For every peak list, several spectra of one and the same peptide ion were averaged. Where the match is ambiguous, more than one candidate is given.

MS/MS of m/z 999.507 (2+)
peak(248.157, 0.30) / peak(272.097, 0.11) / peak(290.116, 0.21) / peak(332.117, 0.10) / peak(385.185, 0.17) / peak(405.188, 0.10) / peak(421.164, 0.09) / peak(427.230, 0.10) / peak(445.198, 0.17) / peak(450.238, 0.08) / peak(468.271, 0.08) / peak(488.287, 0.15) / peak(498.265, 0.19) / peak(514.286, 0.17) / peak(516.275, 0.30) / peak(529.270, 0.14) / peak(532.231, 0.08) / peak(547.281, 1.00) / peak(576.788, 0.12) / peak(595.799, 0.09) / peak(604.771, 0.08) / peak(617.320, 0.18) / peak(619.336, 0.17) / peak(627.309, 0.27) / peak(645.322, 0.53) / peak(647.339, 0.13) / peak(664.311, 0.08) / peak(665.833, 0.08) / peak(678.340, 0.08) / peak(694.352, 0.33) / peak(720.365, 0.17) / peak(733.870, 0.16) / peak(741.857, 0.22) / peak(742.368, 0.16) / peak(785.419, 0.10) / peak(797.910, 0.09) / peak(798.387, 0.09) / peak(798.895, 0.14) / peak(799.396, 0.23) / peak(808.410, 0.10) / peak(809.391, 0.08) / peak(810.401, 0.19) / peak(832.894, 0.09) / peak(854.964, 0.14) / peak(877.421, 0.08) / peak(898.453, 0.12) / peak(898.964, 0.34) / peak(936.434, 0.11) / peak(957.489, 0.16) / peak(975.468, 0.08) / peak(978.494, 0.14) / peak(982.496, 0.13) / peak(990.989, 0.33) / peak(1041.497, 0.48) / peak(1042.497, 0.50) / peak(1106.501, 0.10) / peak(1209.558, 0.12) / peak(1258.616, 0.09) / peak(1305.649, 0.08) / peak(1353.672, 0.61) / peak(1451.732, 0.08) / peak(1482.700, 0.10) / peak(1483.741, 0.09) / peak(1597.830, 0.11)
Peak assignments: 248.157 -> y2; 272.097 -> b3-H2O; 290.116 -> b3; 385.185 -> b4-H2O; 450.238 -> y4; 488.287 -> a5; 498.265 -> b5-H2O; 516.275 -> b5; 529.270 -> y5-H2O; 547.281 -> y5; 576.788 -> y10-NH3++; 617.320 -> a6; 627.309 -> b6-H2O; 645.322 -> b6; 694.352 -> y6; 741.857 -> y13++; 742.368 -> b7; 798.387 -> y14++; 798.895 -> y14++ M+1; 799.396 -> y14++ M+2; 810.401 -> b15++; 854.964 -> y15++; 898.453 -> y16++; 957.489 -> b9; 990.989 -> precursor-NH3++; 1041.497 -> y9; 1042.497 -> y9 M+1; 1353.672 -> y12; 1451.732 -> b13; 1482.700 -> y13
Candidate sequences:
  MASILEPSKPSYFPAMTK, probability 0.99
Modified residues: none
Calculated mass: 1997.0002 Da
Intensity explained: 66%
Backbone bonds with an ion: 12 of 17

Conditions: The biological material was derived from Zea mays. The technique used to fragment the peptides was CID.